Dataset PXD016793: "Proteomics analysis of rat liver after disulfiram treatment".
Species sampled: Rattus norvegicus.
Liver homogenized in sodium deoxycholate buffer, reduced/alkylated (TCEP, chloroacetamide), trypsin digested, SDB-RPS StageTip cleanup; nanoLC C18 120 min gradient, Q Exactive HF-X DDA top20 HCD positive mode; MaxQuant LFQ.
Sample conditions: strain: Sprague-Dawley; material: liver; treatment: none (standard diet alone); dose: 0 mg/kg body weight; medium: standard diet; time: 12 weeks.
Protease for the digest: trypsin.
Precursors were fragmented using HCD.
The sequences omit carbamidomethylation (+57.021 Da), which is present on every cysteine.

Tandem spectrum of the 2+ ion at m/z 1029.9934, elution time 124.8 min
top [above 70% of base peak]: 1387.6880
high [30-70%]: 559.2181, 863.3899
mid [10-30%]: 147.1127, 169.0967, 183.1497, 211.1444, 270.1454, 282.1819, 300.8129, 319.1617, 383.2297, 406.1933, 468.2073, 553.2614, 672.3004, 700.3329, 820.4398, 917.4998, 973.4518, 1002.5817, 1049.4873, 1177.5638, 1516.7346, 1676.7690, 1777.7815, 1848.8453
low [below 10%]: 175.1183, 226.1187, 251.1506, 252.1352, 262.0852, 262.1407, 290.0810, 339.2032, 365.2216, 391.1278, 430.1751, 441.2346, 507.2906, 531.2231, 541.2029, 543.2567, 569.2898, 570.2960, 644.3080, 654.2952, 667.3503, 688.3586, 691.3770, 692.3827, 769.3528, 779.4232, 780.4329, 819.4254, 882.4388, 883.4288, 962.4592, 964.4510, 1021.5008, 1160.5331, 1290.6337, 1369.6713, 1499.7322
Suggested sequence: IPATCEPIQSVYFFSGDK (very high)
Theoretical neutral mass: 2057.9768 Da; Error: -2.2 ppm; Matched intensity: 73%; Protein: Aa1018 (Vtn, Q7TQ11); Protein positions: 439-456; Taxon: Rattus norvegicus; Precursor neutral mass: 2057.972 Da
Ions assigned:
* 147.1127 = y1
* 169.0967 = PA internal
* 183.1497 = a2
* 211.1444 = b2
* 252.1352 = PAT-H2O internal
* 262.0852 = TC internal
* 262.1407 = y2
* 270.1454 = PAT internal
* 282.1819 = b3
* 290.0810 = CE internal
* 319.1617 = y3
* 339.2032 = PIQ internal
* 365.2216 = b4-H2O
* 383.2297 = b4
* 391.1278 = TCE internal
* 406.1933 = y4
* 430.1751 = PATC internal
* 543.2567 = b5
* 553.2614 = y5
* 559.2181 = PATCE internal
* 644.3080 = a6
* 654.2952 = b6-H2O
* 672.3004 = b6
* 700.3329 = y6
* 769.3528 = b7
* 863.3899 = y7
* 882.4388 = b8
* 962.4592 = y8
* 964.4510 = y17-H2O²⁺
* 973.4518 = y17²⁺
* 1049.4873 = y9
* 1160.5331 = y10-NH3
* 1177.5638 = y10
* 1290.6337 = y11
* 1369.6713 = y12-H2O
* 1387.6880 = y12
* 1516.7346 = y13
* 1676.7690 = y14
* 1848.8453 = y16